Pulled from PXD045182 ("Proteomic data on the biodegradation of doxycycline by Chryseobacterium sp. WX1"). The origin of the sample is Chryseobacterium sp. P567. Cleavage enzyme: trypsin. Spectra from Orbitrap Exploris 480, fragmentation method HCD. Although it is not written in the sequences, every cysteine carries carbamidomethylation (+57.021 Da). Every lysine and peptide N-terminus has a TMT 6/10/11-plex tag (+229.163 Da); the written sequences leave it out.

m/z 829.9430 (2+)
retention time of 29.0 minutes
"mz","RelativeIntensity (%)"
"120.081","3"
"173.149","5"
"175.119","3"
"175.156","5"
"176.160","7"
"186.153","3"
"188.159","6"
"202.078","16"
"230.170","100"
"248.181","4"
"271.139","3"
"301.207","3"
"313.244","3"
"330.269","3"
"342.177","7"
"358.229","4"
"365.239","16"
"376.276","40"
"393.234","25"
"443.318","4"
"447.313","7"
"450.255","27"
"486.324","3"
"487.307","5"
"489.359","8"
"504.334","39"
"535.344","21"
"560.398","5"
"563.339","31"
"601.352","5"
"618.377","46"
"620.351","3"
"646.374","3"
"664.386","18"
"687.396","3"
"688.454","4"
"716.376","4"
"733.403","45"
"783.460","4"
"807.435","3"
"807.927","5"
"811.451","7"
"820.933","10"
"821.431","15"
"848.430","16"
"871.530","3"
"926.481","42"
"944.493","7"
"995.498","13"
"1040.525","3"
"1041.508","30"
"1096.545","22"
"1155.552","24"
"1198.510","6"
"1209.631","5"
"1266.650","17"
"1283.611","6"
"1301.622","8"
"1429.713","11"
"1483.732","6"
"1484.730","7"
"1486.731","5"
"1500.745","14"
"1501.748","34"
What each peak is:
  376.276 y1 +K
  733.403 y4 +NNE
  848.430 y5 +D
  995.498 y6 +F
  1096.545 y7 +T
  1209.631 y8 +I
  1266.650 y9 +G
  393.234 b1 +Y
  450.255 b2 +G
  563.339 b3 +I
  664.386 b4 +T
  811.451 b5 +F
  926.481 b6 +D
  1040.525 b7 +N
  1283.611 b9 +NE
  487.307 y2-H2O
  601.352 y3-H2O
  716.376 y4-NH3
  646.374 b4-H2O
  365.239 a1
  535.344 a3
  783.460 a5
  820.933 precursor-H2O++
  821.431 precursor-NH3++
  120.081 imm. F
  230.170 whole tag
Suggested sequence: YGITFDNNEK
Conf.: near certain
Mods: only the fixed ones | Calculated mass: 1657.8717 Da | Precursor error: -0.2 ppm | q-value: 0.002 | Precursor neutral mass: 1657.871 Da